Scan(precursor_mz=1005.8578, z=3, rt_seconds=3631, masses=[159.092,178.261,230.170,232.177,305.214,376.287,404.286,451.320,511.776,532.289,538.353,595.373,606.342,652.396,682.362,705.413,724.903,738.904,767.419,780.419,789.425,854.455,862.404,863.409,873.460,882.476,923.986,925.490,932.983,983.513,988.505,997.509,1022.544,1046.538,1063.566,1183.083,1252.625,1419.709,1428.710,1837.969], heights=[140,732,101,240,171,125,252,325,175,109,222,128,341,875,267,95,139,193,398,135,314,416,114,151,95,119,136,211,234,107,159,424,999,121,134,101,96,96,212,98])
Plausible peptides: {"[TMTpro]-VSDVSRDSVNLTWTEPASDGGSK[TMTpro]": "very high"}
Elemental formula: C116[13C]14H209N31[15N]4O46 | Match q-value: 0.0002 | From protein: Titin (Ttn, A2ASS6) | Protein's organism: Mus musculus | Observed mass: 3014.552 Da
Assignments: [(159.092, "immonium W"), (305.214, "cleaved tag"), (376.287, "a1"), (404.286, "b1"), (451.320, "y1"), (511.776, "y8 2+"), (532.289, "b7 2+"), (538.353, "y2"), (595.373, "y3"), (606.342, "b3"), (652.396, "y4"), (682.362, "b10 2+"), (705.413, "b4"), (738.904, "b11 2+"), (767.419, "y5"), (780.419, "b12-H2O 2+"), (789.425, "b12 2+"), (854.455, "y6"), (873.460, "b13-H2O 2+"), (923.986, "b14-H2O 2+"), (925.490, "y7"), (932.983, "b14 2+"), (988.505, "b15-H2O 2+"), (997.509, "b15 2+"), (1022.544, "y8"), (1046.538, "b7-NH3"), (1063.566, "b7"), (1252.625, "y10")]

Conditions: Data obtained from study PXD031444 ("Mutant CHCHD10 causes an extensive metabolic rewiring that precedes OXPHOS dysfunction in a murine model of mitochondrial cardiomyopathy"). The biological material was derived from Mus musculus. Sample conditions: material: heart. enzyme=trypsin. Spectra were recorded on Orbitrap Fusion Lumos using HCD fragmentation.